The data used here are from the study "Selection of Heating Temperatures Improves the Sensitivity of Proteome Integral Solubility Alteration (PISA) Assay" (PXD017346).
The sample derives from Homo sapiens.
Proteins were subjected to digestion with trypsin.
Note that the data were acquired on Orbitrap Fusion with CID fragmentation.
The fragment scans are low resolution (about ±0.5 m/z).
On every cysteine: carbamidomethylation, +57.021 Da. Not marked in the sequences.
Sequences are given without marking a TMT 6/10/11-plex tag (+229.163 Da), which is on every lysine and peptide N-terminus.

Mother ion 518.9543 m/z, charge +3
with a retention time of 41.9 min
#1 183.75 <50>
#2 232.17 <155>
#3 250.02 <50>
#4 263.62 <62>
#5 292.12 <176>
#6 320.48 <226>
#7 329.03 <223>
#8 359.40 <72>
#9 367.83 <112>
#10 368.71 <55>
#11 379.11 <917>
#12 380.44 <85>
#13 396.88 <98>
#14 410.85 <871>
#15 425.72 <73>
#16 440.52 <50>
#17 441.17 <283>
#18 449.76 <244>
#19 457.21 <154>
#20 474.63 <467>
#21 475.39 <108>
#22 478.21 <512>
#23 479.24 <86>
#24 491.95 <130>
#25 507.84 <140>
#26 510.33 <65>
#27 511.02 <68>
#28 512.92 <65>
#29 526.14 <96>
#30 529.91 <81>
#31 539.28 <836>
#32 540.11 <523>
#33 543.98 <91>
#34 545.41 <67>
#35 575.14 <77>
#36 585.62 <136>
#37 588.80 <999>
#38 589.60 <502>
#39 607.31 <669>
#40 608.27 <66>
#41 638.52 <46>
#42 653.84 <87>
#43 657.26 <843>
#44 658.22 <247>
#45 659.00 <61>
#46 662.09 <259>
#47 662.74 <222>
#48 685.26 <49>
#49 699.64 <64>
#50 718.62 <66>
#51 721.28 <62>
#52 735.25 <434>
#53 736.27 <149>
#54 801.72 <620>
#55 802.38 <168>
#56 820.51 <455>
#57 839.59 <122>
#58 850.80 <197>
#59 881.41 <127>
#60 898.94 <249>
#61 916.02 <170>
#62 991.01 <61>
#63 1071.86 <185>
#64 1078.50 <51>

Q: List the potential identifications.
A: VQSLYQEVFGR (confidence 0.99)

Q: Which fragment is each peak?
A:
- 232.17: y2
- 379.11: y3
- 478.21: y4
- 607.31: y5
- 735.25: y6
- 449.76: y7^2
- 329.03: b1
- 457.21: b2
- 657.26: b4
- 820.51: b5
- 410.85: b5^2
- 474.63: b6^2
- 539.28: b7^2
- 588.80: b8^2
- 662.09: b9^2
- 526.14: b3-H2O
- 802.38: b5-H2O
- 512.92: prec-H2O^3
- 479.24: y4 13C
- 608.27: y5 13C
- 658.22: b4 13C
- 736.27: y6 13C

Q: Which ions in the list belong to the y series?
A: y2, y3, y4, y5, y6 and y7.

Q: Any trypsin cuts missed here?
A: There are none.

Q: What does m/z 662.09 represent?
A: Peak m/z 662.09 -> b9^2: the first 9 residues (VQSLYQEVF), charge 2+.